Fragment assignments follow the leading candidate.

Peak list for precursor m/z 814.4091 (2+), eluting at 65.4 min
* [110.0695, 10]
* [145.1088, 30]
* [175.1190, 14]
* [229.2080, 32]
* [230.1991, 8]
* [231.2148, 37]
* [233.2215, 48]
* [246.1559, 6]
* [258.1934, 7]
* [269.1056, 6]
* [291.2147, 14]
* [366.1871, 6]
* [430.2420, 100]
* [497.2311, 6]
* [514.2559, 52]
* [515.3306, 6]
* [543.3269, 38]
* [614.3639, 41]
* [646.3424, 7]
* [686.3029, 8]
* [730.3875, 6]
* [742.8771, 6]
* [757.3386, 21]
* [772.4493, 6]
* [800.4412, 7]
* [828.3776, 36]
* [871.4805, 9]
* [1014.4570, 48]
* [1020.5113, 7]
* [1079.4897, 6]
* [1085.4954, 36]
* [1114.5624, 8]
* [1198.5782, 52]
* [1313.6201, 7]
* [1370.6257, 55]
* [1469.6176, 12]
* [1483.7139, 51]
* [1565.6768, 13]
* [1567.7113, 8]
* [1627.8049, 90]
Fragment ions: 110.0695: immonium H, 145.1088: whole tag, 175.1190: y(1), 230.1991: a(1), 246.1559: y(2), 258.1934: b(1), 269.1056: int(MH), 366.1871: y(3)-NH3, 430.2420: b(3), 497.2311: y(4)-NH3, 514.2559: y(4), 515.3306: a(4), 543.3269: b(4), 614.3639: b(5), 686.3029: y(6), 757.3386: y(7), 772.4493: a(6), 800.4412: b(6), 828.3776: y(8), 871.4805: b(7), 1014.4570: y(9), 1085.4954: y(10), 1114.5624: b(10), 1198.5782: y(11), 1370.6257: y(13), 1627.8049: precursor
Leading candidate: (+144.10)-IGDLAWAAGDMHAR
Match probability: 99%
Other possibilities: none in contention
Monoisotopic mass: 1626.8058 Da; Precursor mass error: -1.3 ppm; Share of listed intensity explained: 74%; Bond coverage: 10 of 13

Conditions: This sample is of Neisseria gonorrhoeae origin. The sample: material: cells; medium: GC agar; time: 20 h growth; extract: whole-cell lysate, tryptic peptides; itraq channels: reference strain ATCC 49226 (114) and three cephalosporin-resistant clinical isolates (115, 116, 117). Protein digestion was performed with trypsin. The mass spectrometer was Q Exactive.